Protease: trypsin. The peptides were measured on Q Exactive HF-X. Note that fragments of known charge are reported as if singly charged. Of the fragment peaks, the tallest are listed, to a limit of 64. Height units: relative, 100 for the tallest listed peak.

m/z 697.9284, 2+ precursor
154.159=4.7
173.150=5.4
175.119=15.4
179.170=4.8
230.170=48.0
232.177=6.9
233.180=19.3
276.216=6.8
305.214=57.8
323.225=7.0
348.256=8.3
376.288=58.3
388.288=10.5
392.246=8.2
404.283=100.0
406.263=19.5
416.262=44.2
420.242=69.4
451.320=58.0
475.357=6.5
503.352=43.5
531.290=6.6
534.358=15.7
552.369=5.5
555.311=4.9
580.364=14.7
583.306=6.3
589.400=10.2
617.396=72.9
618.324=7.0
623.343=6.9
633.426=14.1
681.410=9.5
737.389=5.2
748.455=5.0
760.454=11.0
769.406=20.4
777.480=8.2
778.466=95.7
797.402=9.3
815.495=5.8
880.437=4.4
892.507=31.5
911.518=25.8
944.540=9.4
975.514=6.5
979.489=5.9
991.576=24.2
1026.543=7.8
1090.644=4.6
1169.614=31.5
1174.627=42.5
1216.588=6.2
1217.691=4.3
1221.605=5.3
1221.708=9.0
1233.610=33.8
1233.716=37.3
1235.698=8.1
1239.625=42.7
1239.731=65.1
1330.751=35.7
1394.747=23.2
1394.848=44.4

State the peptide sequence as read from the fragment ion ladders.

Converting the precursor at m/z 697.9284 (2+) to neutral mass gives 1393.842 Da.

y series, reading in from the C-terminus, initial value water plus a proton (19.018):
y1 451.320: +432.302 = K(+304.21)
y2 580.364: +129.044 = perhaps E
y3 681.410: +101.046 = T
y4 778.466: +97.056 = P
y5 892.507: +114.041 = N
y6 991.576: +99.069 = V
Final y -> MH+: 403.27 = V with the terminal +304.21

Here is the b series, read from the N-terminus and starting from a proton (1.007):
b1 404.283: +403.276 = V with the terminal +304.21
b2 503.352: +99.069 = V
b3 617.396: +114.044 = N
b5 815.495: +198.099 = a gap, perhaps P + T
b6 944.540: +129.045 = perhaps E
Final b -> MH+ less water: 432.30 = K(+304.21)

These steps get as far as [+304.2071]-VVNPT[129.045]K[+304.2071], leaving the gaps open.

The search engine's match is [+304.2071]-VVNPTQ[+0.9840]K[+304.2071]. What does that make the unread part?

129.045: Q[+0.9840], 129.043 by calculation
Its calculated mass is 1393.843 Da, and the precursor gives 1393.842.

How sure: almost certain
Labelled peaks: {"intact tag": 305.214, "a1": 376.288, "b1": 404.283, "y1": 451.320, "a2": 475.357, "b2": 503.352, "y2": 580.364, "a3": 589.400, "b3": 617.396, "y3": 681.410, "y4-H2O": 760.454, "y4": 778.466, "b5": 815.495, "y5": 892.507, "b6": 944.540, "y6": 991.576, "parent": 1394.848}